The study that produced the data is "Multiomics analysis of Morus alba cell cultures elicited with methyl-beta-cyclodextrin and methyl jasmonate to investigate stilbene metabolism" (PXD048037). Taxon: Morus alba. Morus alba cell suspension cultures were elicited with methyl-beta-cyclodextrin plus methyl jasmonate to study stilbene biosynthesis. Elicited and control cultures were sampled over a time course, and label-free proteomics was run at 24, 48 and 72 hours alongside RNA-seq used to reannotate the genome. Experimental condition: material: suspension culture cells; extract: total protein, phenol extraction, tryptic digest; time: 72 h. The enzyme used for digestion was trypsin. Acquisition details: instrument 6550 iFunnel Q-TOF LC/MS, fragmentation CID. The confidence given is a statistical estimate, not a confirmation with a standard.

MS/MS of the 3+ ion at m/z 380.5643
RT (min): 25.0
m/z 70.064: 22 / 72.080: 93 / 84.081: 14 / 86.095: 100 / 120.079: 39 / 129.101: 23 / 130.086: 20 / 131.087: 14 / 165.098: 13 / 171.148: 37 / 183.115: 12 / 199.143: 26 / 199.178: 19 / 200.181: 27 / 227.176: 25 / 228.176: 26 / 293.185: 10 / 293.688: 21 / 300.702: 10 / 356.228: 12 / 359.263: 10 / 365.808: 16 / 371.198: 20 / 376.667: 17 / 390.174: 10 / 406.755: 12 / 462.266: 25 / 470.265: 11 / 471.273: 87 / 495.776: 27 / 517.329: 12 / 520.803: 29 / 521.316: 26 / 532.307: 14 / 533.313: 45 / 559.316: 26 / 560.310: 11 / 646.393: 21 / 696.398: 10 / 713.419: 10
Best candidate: VVEVNPINKK
Chance of being right: 0.90
Modifications: none; Formula: C51H90N14O15; Theoretical neutral mass: 1138.6710 Da; Error: +0.1 ppm; Share of listed intensity explained: 52%; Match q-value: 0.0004
Peak annotations: 86.10 [L/I immonium]; 72.08 [V immonium]; 471.27 [y8(2+)]; 171.15 [a2]; 520.80 [y9(2+)]; 199.14 [b2]; 462.27 [y8-18(2+)]; 129.10 [y1-18]; 70.06 [P immonium]; 130.09 [y1-17]; 84.08 [K-17 immonium]; 406.76 [y7(2+)]; 356.23 [int INK]; 696.40 [y6-17]; 713.42 [y6]